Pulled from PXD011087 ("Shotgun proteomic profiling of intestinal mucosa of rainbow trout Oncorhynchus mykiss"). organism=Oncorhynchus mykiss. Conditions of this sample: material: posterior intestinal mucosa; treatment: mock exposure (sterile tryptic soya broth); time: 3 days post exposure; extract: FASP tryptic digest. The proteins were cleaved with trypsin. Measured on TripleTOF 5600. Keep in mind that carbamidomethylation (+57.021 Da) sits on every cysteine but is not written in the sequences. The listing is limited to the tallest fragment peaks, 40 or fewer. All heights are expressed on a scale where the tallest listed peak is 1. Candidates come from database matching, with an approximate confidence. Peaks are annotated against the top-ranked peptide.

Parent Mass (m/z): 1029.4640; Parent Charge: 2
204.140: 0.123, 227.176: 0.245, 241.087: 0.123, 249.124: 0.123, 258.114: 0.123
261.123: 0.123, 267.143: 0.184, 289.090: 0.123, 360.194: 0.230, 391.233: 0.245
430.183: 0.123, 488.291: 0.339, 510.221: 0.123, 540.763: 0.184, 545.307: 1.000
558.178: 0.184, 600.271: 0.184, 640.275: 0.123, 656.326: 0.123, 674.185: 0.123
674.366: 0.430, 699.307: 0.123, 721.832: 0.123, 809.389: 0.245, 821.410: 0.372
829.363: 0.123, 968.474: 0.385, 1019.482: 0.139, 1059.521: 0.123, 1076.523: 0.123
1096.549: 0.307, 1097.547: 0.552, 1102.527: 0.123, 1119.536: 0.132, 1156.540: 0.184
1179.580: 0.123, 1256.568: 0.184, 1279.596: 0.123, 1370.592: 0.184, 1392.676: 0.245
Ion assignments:
- 391.233: y3 +PFK
- 488.291: y4 +P
- 545.307: y5 +G
- 821.410: y7 +FE
- 968.474: y8 +F
- 1096.549: y10 +GA
- 1256.568: y11 +C
- 227.176: b2 +LI
Possible identities:
1. LISGSDDNCGAFFEGPPFK (prob. 90%)
Modifications: only the fixed ones | Molecular formula: C92H132N22O30S | Mass error: -3.2 ppm